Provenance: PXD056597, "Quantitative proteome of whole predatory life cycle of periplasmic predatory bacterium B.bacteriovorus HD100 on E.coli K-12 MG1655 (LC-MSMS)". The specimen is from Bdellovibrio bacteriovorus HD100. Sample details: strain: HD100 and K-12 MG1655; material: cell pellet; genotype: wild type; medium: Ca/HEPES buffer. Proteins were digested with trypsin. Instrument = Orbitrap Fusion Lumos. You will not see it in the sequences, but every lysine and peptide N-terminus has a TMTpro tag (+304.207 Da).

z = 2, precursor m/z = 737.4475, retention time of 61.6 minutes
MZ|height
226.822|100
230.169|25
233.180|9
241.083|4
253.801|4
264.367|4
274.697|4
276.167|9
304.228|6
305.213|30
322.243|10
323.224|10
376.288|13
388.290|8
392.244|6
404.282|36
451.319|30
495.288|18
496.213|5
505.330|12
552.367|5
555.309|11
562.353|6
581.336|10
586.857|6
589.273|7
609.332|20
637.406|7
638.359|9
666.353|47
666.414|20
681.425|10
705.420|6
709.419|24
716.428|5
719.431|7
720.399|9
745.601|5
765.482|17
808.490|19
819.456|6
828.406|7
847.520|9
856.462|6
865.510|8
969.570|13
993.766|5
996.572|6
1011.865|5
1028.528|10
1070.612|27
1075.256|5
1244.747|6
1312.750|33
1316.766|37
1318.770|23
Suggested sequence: VTGFVGGTK
Estimated confidence: confident
Modifications: only the fixed ones
Chemical formula: C55[13C]14H114N12[15N]4O18
Calculated monoisotopic mass: 1472.8848 Da
Bond coverage: 8 of 8
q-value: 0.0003
Source protein: Transcription termination/antitermination protein NusG (nusG, Q6MJ02)
Protein positions: 85-93
Taxon: Bdellovibrio bacteriovorus
Order not shown by the fragments: none
Assigned peaks: {"404.28": "b1", "451.32": "y1", "305.21": "cleaved tag", "1070.61": "y8", "709.42": "b4", "666.41": "y4", "808.49": "b5", "765.48": "y5", "376.29": "a1", "969.57": "y7", "505.33": "b2", "681.43": "a4", "865.51": "b6", "562.35": "b3", "552.37": "y2"}